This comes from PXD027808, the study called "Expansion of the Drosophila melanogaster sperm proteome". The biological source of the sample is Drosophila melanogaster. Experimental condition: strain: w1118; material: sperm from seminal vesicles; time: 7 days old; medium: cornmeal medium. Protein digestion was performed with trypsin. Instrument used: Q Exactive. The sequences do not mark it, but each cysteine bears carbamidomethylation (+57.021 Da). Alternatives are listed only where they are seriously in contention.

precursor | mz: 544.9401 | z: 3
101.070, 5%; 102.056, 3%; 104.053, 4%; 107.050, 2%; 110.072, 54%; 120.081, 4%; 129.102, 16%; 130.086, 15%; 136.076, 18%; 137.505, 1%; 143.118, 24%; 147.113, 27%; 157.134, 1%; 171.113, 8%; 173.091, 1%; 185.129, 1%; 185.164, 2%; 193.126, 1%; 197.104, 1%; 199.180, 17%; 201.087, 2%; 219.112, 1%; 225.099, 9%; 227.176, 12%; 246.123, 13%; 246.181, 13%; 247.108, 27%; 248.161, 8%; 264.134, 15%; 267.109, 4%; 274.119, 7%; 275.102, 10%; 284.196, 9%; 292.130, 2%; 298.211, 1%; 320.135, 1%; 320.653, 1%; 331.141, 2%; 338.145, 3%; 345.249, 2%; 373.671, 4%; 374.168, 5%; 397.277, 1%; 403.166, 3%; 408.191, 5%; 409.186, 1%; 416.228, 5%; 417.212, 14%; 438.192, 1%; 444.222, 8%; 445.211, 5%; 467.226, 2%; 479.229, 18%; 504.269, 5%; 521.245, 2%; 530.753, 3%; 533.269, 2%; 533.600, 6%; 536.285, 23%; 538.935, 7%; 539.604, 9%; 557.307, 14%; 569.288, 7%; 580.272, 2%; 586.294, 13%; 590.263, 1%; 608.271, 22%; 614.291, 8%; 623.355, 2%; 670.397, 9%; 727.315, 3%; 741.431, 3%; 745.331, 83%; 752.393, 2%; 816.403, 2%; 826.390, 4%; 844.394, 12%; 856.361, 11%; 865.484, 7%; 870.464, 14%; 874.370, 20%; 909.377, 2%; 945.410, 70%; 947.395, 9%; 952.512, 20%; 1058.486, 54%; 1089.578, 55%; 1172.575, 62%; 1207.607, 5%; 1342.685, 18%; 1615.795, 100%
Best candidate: QYGILLAEHEACTK (99%)
PTMs: only the fixed ones | Theoretical neutral mass: 1631.7977 Da | Intensity explained: 57% | Protein match: Dynein axonemal heavy chain 7 (Dhc36C, A0A6H2EJG3) | Protein positions: 2845-2858 | Neutral mass: 1631.798 Da | Residues whose order the peaks leave open: Q1-Y2, G3-I4
Peaks accounted for:
101.070  a1
102.056  immonium E
110.072  immonium H
129.102  y1-H2O
130.086  y1-NH3
136.076  immonium Y
143.118  int GI-CO
147.113  y1
157.134  int LA-CO
171.113  int GI
173.091  int AE-CO
185.129  int LA
199.180  int IL-CO
201.087  int AE
227.176  int IL
248.161  y2
264.134  a2
267.109  int EH
274.119  b2-H2O
275.102  b2-NH3
284.196  int GIL
292.130  b2
298.211  int LLA
320.135  int AEH-H2O
331.141  b3-H2O
338.145  int AEH
408.191  y3
444.222  b4-H2O
445.211  b4-NH3
479.229  y4
504.269  b9-H2O(2+)
538.935  p-H2O(3+)
557.307  b5-H2O
569.288  b10-NH3(2+)
586.294  y10(2+)
590.263  y5-H2O
608.271  y5
670.397  b6-H2O
727.315  y6-H2O
741.431  b7-H2O
745.331  y6
856.361  y7-H2O
874.370  y7
945.410  y8
1058.486  y9
1207.607  b11-H2O